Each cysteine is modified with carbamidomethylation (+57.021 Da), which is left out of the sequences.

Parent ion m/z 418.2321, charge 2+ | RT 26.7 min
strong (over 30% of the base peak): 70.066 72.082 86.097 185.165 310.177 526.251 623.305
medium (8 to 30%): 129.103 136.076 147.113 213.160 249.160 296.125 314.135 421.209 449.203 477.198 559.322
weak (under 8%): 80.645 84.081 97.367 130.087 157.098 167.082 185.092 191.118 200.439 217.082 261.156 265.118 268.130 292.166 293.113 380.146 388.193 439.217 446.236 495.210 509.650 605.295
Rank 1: VLPSEYK
Conf.: 99%
Alternative assignments: none found
PTMs: none
Formula: C39H62N8O12
Theoretical neutral mass: 834.4487 Da
Precursor error: +1.1 ppm
Share of listed intensity explained: 91%
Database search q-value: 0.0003
Measured neutral mass: 834.450 Da
Annotated peaks: 70.066 = imm P; 72.082 = imm V; 84.081 = imm K-17; 86.097 = imm L/I; 129.103 = y1-18; 130.087 = y1-17; 136.076 = imm Y; 147.113 = y1; 157.098 = int PS-28; 167.082 = int PS-18; 185.092 = int PS; 185.165 = a2; 213.160 = b2; 217.082 = int SE; 265.118 = int EY-28; 292.166 = y2-18; 293.113 = int EY; 296.125 = int PSE-18; 310.177 = y2; 314.135 = int PSE; 380.146 = int SEY; 421.209 = y3-18; 439.217 = y3; 477.198 = int PSEY; 526.251 = y4; 605.295 = y5-18; 623.305 = y5

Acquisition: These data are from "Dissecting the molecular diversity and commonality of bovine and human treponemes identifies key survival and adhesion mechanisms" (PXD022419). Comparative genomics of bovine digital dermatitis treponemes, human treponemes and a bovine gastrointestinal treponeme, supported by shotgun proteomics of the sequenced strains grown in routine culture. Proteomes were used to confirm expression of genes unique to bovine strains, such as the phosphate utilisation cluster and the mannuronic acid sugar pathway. Conditions of this sample: organism: Treponema phagedenis; material: cell pellet. Digestion: trypsin. Spectra from Q Exactive.